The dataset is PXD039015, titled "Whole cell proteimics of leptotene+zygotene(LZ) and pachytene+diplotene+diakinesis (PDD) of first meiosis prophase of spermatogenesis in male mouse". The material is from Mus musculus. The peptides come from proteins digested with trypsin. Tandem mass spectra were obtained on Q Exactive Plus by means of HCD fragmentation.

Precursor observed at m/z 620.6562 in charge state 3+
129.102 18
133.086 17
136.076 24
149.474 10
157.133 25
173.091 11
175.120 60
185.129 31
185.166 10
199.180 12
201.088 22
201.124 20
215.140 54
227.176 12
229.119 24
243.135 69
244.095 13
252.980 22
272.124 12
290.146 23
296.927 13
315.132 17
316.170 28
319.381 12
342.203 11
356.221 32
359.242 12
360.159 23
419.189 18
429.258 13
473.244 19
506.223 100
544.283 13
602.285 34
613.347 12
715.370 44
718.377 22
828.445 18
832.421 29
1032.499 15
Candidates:
1. LELMDIIAENVLSEDR - 99%
Formula: C79H134N20O29S
Calculated mass: 1858.9346 Da
Matched intensity: 78%
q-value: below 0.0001
Source protein: Vacuolar protein sorting-associated protein 33A (Vps33a, Q9D2N9)
Position in protein: 87-102
Residues the ladder does not order: L1-E2, M4-D5, A8-E9, V11-L12
Fragment assignments:
y1	175.120
y2	290.146
y3	419.189
y4	506.223
y6	718.377
y7	832.421
y9	1032.499
b2	243.135
b3	356.221
b5	602.285
b6	715.370
b7	828.445
a2	215.140
IA-CO internal	157.133
AE-CO internal	173.091
IA internal	185.129
II-CO internal	199.180
AE internal	201.088
LS internal	201.124
II internal	227.176
DI internal	229.119
EN internal	244.095
AEN internal	315.132
DII internal	342.203
LMD internal	360.159
LMDI internal	473.244